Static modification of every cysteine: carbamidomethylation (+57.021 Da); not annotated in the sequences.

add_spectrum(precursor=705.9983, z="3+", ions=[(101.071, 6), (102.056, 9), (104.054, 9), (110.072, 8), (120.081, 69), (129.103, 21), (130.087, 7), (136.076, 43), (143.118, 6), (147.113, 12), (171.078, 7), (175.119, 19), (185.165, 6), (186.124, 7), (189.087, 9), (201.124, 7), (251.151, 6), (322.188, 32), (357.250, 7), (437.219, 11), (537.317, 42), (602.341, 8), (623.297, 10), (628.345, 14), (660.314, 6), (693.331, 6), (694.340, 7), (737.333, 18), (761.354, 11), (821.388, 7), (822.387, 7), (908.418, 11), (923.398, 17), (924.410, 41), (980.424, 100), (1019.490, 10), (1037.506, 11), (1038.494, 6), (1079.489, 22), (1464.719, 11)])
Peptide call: DMGKVETYLVGGENWDFR
Certainty: almost certain, 99%
Other contenders: none close
Modified residues: none | Explained intensity: 67% | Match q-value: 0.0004 | From protein: Expression site-associated gene 3 (ESAG3) protein (Tb427.BES40.16, B3GVD5) | Residues: 331-348 | Neutral mass: 2114.973 Da | Residues whose order the peaks leave open: D1-E6, G12-E13
Marked peaks: 175.119 [y1], 322.188 [y2], 437.219 [y3], 623.297 [y4], 737.333 [y5], 923.398 [y7], 980.424 [y8], 1079.489 [y9], 660.314 [b6], 761.354 [b7], 924.410 [b8], 1037.506 [b9], 1019.490 [b9-H2O], 186.124 [GK internal], 102.056 [imm E], 104.054 [imm M], 120.081 [imm F], 136.076 [imm Y]

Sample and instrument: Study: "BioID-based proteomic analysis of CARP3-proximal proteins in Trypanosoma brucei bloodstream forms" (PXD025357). Species sampled: Trypanosoma brucei. The sample: material: cells; time: bloodstream form. The proteins underwent trypsin digestion. The instrument was Q Exactive. Fragment peaks have been charge-reduced to 1+ wherever their charge could be determined.